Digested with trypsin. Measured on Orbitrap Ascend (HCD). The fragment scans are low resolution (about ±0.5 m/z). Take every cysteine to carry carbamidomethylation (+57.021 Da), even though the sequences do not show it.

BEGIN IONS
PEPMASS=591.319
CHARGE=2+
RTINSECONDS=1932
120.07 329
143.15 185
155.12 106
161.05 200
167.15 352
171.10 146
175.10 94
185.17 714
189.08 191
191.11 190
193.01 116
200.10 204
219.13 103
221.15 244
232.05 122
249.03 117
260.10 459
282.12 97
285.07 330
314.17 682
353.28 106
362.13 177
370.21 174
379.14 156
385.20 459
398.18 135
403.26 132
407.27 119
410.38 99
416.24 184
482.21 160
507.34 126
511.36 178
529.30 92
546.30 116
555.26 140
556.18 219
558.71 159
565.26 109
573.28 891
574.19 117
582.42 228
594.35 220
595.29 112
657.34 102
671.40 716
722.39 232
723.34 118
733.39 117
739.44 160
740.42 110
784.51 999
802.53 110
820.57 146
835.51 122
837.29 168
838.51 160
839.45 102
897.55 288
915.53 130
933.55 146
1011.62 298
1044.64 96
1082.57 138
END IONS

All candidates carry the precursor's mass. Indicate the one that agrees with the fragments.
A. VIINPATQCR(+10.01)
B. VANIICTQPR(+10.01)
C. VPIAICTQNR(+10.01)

Answer: B
Matched b and y fragment ions: 4 for A, 12 for B and 2 for C.

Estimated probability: 0.99
Matched peaks: 185.17 (y1) | 282.12 (y2) | 410.38 (y3) | 671.40 (y5) | 784.51 (y6) | 897.55 (y7) | 1011.62 (y8) | 1082.57 (y9) | 171.10 (b2) | 285.07 (b3) | 398.18 (b4) | 167.15 (y1-H2O) | 143.15 (a2) | 370.21 (a4) | 511.36 (y4 or b5) | 582.42 (precursor-H2O^2+)